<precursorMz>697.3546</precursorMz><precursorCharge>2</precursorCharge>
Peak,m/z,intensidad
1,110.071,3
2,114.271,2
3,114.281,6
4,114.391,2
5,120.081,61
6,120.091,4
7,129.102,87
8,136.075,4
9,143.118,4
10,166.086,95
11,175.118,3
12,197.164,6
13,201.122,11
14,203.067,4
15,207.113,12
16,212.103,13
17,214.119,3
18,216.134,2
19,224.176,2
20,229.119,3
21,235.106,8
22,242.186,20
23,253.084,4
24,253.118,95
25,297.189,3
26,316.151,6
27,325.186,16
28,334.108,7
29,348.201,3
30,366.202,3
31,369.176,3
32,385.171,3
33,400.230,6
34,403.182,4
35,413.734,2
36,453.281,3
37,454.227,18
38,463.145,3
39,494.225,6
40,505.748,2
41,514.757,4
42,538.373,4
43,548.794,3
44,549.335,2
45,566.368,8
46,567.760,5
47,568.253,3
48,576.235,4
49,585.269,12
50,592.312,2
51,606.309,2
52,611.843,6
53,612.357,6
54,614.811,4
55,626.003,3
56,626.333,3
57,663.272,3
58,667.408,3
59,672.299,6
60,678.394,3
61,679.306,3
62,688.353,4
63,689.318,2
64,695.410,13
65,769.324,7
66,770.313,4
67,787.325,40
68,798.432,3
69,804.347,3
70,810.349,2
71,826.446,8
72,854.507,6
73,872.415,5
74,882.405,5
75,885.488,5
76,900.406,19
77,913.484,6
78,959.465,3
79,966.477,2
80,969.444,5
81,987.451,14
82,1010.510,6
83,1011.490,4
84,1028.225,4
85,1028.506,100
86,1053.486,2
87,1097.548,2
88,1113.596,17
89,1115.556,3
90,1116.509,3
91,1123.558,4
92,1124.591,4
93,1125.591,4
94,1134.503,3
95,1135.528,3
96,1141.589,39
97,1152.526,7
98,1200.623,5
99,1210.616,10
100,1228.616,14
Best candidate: KIPNIEMSDLSF 99%
PTMs: none; Chemical formula: C62H100N14O20S; Precursor error: -0.9 ppm; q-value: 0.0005; Source protein: Beta-2-microglobulin (B2m, P07151); Position in protein: 65-76; Taxon: Rattus norvegicus; Neutral mass: 1392.695 Da; Order not shown by the fragments: K1-I2, P3-N4
Interpreted peaks:
120.081 → Imm-F
166.086 → y1
201.122 → int LS
203.067 → int SD
212.103 → int PN
224.176 → b2-H2O
229.119 → int DL
235.106 → y2-H2O
242.186 → b2
253.118 → y2
316.151 → int SDL
325.186 → int IPN
334.108 → int MSD
366.202 → y3
403.182 → int SDLS
413.734 → b7++
453.281 → b4
454.227 → int PNIE
463.145 → int EMSD
505.748 → b9-H2O++
514.757 → b9++
538.373 → a5
549.335 → b5-NH3
566.368 → b5
568.253 → y5
585.269 → int PNIEM
606.309 → b11-NH3++
614.811 → b11++
667.408 → a6
672.299 → int PNIEMS
688.353 → p-H2O++
695.410 → b6
826.446 → b7
885.488 → a8
913.484 → b8
1010.510 → b9-H2O
1011.490 → b9-NH3
1028.506 → b9
1113.596 → a10
1134.503 → y10-H2O
1141.589 → b10
1152.526 → y10
1200.623 → a11
1210.616 → b11-H2O
1228.616 → b11

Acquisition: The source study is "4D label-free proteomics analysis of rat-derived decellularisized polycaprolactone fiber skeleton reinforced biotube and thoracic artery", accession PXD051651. The sample originates from Rattus norvegicus. Sample details: material: decellularized polycaprolactone fiber reinforced biotube. The peptides result from digestion with trypsin. Mass spectrometer: Orbitrap Fusion. Fragmentation method: HCD.